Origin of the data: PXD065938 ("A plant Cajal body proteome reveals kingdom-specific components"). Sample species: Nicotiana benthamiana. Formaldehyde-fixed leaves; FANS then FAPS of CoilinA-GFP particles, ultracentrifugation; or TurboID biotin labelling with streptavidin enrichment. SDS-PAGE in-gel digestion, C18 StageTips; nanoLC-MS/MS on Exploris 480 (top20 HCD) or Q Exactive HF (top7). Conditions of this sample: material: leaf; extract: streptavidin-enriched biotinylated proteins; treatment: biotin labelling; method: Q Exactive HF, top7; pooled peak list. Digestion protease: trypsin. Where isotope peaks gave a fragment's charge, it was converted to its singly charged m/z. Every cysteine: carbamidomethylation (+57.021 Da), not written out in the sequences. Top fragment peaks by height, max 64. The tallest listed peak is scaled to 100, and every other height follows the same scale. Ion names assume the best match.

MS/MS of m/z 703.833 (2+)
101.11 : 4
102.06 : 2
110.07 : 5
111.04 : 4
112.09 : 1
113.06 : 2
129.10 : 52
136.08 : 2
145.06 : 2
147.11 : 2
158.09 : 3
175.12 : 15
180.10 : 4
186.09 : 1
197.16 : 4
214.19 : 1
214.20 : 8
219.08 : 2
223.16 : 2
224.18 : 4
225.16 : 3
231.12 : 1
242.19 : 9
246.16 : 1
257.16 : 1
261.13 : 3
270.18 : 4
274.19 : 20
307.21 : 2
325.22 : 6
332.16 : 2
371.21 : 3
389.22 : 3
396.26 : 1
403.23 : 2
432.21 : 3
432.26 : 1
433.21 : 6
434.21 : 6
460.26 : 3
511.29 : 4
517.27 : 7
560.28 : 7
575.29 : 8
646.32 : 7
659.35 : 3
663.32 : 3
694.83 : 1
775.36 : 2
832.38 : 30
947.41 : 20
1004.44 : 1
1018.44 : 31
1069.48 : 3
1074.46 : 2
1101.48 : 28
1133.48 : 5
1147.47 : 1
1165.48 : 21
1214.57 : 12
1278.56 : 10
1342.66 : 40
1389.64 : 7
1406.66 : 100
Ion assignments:
175.12: y1 +R
274.19: y2 +V
403.23: y3 +E
517.27: y4 +N
646.32: y5 +E
775.36: y6 +E
832.38: y7 +G
947.41: y8 +D
1018.44: y9 +A
1165.48: y10 +M[Oxidation]
1278.56: y11 +L
242.19: b2 +KL
389.22: b3 +M[Oxidation]
460.26: b4 +A
575.29: b5 +D
1004.44: b9
1133.48: b10 +E
158.09: y1-NH3
257.16: y2-NH3
1101.48: y10-CH4SO
1147.47: y10-H2O
1214.57: y11-CH4SO
224.18: b2-H2O
225.16: b2-NH3
325.22: b3-CH4SO
371.21: b3-H2O
396.26: b4-CH4SO
511.29: b5-CH4SO
1069.48: b10-CH4SO
101.11: a1
214.19: a2
432.26: a4
694.83: precursor-H2O^2+
1406.66: precursor
332.16: internal-LM[Oxidation]A
102.06: immonium E
112.09: immonium R-NH3
Peptide call: KLM[Oxidation]ADGEENEVR (prob. 99%)
Mods: oxidation on M3; Molecular formula: C56H95N17O23S; Theoretical neutral mass: 1405.6507 Da; Intensity explained: 68%; Backbone bonds with an ion: 11 of 11; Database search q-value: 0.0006; Observed mass: 1405.651 Da; Order taken from the database: none